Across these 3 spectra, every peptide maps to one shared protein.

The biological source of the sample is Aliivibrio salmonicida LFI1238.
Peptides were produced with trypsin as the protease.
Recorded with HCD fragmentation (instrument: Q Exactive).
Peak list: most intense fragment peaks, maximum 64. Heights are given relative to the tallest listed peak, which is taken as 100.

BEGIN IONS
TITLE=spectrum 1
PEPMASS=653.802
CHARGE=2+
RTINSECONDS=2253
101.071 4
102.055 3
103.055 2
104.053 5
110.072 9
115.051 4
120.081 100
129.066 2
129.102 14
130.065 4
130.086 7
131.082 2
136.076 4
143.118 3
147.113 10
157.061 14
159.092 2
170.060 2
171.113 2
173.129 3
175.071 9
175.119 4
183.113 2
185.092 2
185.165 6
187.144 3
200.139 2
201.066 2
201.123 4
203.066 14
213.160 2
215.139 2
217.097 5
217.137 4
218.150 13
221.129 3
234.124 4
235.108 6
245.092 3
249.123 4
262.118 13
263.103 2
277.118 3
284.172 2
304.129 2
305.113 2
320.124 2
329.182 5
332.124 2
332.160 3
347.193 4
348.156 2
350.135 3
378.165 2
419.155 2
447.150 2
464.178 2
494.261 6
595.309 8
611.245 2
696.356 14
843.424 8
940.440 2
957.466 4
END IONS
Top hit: SDFNFTTFEAK (99%)
Peak identities: {"imm(E)": 102.055, "imm(F)": 120.081, "y1-H2O+": 129.102, "y1-NH3+": 130.086, "y1+": 147.113, "a2+": 175.071, "y2-H2O+": 200.139, "y2-NH3+": 201.123, "b2+": 203.066, "y2+": 218.150, "FT-CO internal": 221.129, "FN-CO internal": 234.124, "DF-CO internal": 235.108, "FT internal": 249.123, "FN internal": 262.118, "DF internal": 263.103, "FE internal": 277.118, "y3-H2O+": 329.182, "b3-H2O+": 332.124, "y3+": 347.193, "FEA internal": 348.156, "b3+": 350.135, "TFE internal": 378.165, "b4-NH3+": 447.150, "b4+": 464.178, "y4+": 494.261, "y5+": 595.309, "b5+": 611.245, "y6+": 696.356, "y7+": 843.424, "y8-NH3+": 940.440, "y8+": 957.466}

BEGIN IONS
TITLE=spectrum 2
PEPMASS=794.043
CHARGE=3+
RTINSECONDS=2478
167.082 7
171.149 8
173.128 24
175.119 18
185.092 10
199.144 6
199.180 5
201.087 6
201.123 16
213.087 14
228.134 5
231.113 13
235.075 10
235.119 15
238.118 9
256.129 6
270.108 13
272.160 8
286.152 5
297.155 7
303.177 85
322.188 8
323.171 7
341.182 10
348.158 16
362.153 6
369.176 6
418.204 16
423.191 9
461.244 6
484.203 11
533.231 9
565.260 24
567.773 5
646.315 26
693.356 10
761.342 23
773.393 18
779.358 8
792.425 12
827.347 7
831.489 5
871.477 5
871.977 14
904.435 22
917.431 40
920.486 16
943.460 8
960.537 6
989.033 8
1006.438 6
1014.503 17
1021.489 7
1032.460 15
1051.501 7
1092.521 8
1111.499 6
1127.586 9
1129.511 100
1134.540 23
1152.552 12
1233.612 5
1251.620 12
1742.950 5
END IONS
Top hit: KPAQSNFMFTVPDGVDIDDQR (99%)
Peak identities: {"TV-CO internal": 173.128, "y1+": 175.119, "PD-CO internal": 185.092, "TV internal": 201.123, "PD internal": 213.087, "PDG internal": 270.108, "y2-NH3+": 286.152, "PAQ internal": 297.155, "y2+": 303.177, "VPDG internal": 369.176, "y3+": 418.204, "PDGVD internal": 484.203, "y4+": 533.231, "y10++": 565.260, "b10-H2O++": 567.773, "y5+": 646.315, "y6+": 761.342, "b7+": 773.393, "b8+": 904.435, "y8+": 917.431, "y9+": 1032.460, "b9+": 1051.501, "y10-H2O+": 1111.499, "y10+": 1129.511, "b10-H2O+": 1134.540, "b10+": 1152.552, "b11-H2O+": 1233.612, "b11+": 1251.620}

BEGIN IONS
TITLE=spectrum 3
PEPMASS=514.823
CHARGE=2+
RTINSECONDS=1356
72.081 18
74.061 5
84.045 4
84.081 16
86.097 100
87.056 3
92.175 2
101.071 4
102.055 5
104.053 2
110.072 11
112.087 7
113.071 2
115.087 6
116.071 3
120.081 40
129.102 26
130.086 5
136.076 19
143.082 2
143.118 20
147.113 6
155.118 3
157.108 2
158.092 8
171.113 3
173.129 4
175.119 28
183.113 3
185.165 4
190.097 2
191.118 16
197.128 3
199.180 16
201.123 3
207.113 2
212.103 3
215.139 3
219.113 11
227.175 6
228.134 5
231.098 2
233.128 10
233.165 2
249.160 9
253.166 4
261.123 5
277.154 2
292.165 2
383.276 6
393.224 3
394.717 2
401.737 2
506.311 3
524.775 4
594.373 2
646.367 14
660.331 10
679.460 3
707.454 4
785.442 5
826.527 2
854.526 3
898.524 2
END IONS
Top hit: ILRPNLFR (99%)
Peak identities: {"imm(L/I)": 86.097, "imm(N)": 87.056, "imm(R-NH3)": 112.087, "imm(F)": 120.081, "y1-H2O+": 157.108, "y1-NH3+": 158.092, "y1+": 175.119, "a2+": 199.180, "PN internal": 212.103, "b2+": 227.175, "NL internal": 228.134, "b3+": 383.276, "y6-NH3++": 393.224, "y6++": 401.737, "prec-NH3++": 506.311, "b5+": 594.373, "y5+": 646.367, "a6+": 679.460, "b6+": 707.454, "y6-NH3+": 785.442, "a7+": 826.527, "b7+": 854.526, "y7-NH3+": 898.524}

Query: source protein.
Outer-membrane lipoprotein carrier protein (lolA, B6ENN3).

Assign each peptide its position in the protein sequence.
ILRPNLFR (58-65), SDFNFTTFEAK (167-177), KPAQSNFMFTVPDGVDIDDQR (178-198).

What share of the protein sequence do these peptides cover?
Together they cover 40 out of 198 residues (20%).